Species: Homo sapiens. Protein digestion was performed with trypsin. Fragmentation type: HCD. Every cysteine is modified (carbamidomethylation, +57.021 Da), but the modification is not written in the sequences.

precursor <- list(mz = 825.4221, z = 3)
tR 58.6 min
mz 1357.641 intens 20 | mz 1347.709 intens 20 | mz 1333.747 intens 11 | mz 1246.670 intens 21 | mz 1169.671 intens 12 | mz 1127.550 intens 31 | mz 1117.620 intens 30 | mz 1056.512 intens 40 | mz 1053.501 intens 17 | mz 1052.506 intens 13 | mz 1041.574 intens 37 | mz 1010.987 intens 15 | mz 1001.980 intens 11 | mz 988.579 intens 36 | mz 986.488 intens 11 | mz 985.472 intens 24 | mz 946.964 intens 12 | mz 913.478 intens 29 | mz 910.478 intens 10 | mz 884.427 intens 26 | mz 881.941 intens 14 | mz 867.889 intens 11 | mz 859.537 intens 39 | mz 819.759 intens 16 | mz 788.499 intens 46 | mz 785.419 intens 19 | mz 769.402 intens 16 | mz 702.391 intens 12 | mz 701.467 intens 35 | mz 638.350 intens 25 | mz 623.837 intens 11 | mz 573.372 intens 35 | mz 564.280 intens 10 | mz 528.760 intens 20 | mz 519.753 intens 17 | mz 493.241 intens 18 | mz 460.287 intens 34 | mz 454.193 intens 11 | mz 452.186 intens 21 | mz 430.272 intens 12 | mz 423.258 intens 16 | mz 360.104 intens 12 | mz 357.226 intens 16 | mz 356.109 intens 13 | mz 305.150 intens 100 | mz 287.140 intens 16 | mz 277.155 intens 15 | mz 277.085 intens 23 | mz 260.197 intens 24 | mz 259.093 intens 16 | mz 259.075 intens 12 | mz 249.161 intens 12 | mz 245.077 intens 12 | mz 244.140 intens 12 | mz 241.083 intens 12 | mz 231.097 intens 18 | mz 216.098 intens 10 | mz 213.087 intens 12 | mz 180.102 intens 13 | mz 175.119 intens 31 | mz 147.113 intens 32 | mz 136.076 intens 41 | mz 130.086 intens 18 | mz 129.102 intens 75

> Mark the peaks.
ion	m/z
y1	175.12
TE-H2O internal	213.09
TE internal	231.10
EE-H2O internal	241.08
b2	244.14
ED internal	245.08
EE internal	259.09
b3	357.23
y8++	430.27
y4	460.29
b8++	493.24
b9-H2O++	519.75
b9++	528.76
b10++	564.28
y5	573.37
y11++	623.84
y6	701.47
b6	769.40
y7	788.50
y8	859.54
b7	884.43
b8	985.47
y9	988.58
y18++	1010.99
b9	1056.51
y10	1117.62
b10	1127.55
y11	1246.67
y12	1347.71
b12	1357.64

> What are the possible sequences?
SRLPWEDTAATEEEASKLTALR [99%]

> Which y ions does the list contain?
y1, y4, y5, y6, y7, y8, y9, y10, y11, y12 and y18.

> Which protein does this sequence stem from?
Coiled-coil domain-containing protein 102A (CCDC102A, Q96A19), residues 235 to 256.

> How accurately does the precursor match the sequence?
theoretical_mz=825.4222; error=-0.2 ppm.

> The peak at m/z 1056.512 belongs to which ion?
m/z: 1056.512 | Ion: b9 | Description: the first 9 residues (SRLPWEDTA), charge 1+